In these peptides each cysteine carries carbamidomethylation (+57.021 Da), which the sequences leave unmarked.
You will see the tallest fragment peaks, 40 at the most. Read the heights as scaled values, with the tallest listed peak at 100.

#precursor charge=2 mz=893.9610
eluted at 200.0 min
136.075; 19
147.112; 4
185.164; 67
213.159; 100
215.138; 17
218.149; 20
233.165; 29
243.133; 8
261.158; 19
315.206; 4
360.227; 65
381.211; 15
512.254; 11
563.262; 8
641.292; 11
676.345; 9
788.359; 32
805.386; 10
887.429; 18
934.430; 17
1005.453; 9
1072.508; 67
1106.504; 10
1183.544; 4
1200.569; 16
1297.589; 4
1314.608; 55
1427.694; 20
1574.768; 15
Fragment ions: 136.075: imm. Y; 147.112: y1; 185.164: a2; 213.159: b2; 218.149: y2; 233.165: internal-IF-28; 261.158: internal-IF; 360.227: b3; 381.211: y3; 512.254: y4; 641.292: y5; 788.359: y6; 887.429: y7; 1072.508: y9; 1183.544: y10-17; 1200.569: y10; 1297.589: y11-17; 1314.608: y11; 1427.694: y12; 1574.768: y13
Proposed peptide: VIFLNQGQVFEMYAK (confident, 99%)
Chemical formula: C84H127N19O22S
Monoisotopic mass: 1785.9124 Da
Bonds covered: 12 of 14
Protein match: DUF1820 family protein (PP_4786, Q88DN8)
Position in protein: 11-25
Species: Pseudomonas putida
Looks chimeric with: ELVDAGHAFYCFCTAEELEQMR (3+, m/z 892.72): 243.133: b2; 563.262: y4; 676.345: y5; 805.386: y6; 934.430: y7

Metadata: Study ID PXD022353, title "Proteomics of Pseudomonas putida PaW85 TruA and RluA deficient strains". The sample material stems from Pseudomonas putida KT2440. Experimental condition: strain: PaW85 (KT2440 isogenic); material: whole cells; genotype: rluA deletion; medium: M9 glucose + casamino acids; time: mid-log phase. Digestion was done with trypsin. Which instrument? LTQ Orbitrap XL.